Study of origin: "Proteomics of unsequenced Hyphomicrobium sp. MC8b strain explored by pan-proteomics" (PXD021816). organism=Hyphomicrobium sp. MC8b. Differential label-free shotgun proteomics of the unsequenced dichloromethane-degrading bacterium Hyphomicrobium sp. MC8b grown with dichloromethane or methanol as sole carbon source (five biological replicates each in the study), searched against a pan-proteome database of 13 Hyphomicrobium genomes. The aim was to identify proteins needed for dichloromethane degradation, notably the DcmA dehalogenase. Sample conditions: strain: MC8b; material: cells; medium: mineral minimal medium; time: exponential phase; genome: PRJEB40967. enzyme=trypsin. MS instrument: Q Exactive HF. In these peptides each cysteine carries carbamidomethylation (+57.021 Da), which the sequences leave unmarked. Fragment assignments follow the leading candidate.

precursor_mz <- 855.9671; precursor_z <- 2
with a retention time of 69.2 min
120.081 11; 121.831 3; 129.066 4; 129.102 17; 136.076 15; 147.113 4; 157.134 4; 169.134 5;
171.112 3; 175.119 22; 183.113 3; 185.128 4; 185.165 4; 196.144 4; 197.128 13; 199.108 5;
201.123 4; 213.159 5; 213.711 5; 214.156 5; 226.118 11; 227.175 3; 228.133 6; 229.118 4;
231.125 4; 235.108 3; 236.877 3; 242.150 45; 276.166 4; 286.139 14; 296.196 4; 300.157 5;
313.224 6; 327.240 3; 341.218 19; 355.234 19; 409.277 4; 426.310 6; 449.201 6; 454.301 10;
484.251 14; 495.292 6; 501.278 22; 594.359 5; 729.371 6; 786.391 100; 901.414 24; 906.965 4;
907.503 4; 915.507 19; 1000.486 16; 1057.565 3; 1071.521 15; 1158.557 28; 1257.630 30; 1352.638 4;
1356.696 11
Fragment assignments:
* 175.12 = y1
* 276.17 = y2
* 501.28 = y4
* 729.37 = y6
* 786.39 = y7
* 901.41 = y8
* 1000.49 = y9
* 1071.52 = y10
* 1158.56 = y11
* 1257.63 = y12
* 1356.70 = y13
* 129.07 = b2
* 242.15 = b3
* 355.23 = b4
* 454.30 = b5
* 484.25 = y4-17
* 214.16 = a3
* 327.24 = a4
* 426.31 = a5
* 157.13 = internal AI-28
* 171.11 = internal AV
* 185.13 = internal AI
* 185.17 = internal LV-28
* 213.16 = internal LV
* 226.12 = internal PQ
* 227.18 = internal IL
* 286.14 = internal AVD
ID: GAILVVSAVDGPMPQTR [99%]
PTMs: none
Explained intensity: 69%
Bonds covered: 13 of 16
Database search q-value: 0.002
Residues the ladder does not order: G1-A2, P12-M13, P14-Q15